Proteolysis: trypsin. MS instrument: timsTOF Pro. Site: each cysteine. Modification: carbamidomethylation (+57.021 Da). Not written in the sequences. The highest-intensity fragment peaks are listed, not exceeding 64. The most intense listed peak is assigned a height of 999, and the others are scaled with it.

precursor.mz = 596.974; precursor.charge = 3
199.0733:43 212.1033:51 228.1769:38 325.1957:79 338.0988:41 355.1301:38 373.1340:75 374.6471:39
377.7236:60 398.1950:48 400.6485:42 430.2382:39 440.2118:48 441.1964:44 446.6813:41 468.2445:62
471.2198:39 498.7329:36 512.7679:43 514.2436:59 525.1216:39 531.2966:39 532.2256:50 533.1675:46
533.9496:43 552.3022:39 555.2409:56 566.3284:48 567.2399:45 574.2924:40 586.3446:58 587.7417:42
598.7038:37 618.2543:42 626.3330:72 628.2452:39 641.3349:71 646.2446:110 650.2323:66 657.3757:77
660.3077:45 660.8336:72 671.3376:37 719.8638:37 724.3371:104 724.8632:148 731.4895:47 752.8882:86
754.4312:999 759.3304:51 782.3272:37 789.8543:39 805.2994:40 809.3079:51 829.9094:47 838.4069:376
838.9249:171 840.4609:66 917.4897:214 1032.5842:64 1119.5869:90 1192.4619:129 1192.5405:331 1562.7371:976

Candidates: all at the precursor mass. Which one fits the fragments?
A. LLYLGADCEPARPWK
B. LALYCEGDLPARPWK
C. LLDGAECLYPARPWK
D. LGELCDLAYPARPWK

Best fit: C

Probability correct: 99%
Marked peaks: y6 at 754.4312, y13 at 1562.7371, y14(2+) at 838.4069, y7 at 917.4897, internal PAR at 325.1957, y5 at 657.3757, internal DGAE at 373.1340, y6(2+) at 377.7236, y4 at 586.3446, b7 at 759.3304, y14-NH3(2+) at 829.9094, y3 at 430.2382, b13-H2O(2+) at 719.8638, b12-H2O(2+) at 671.3376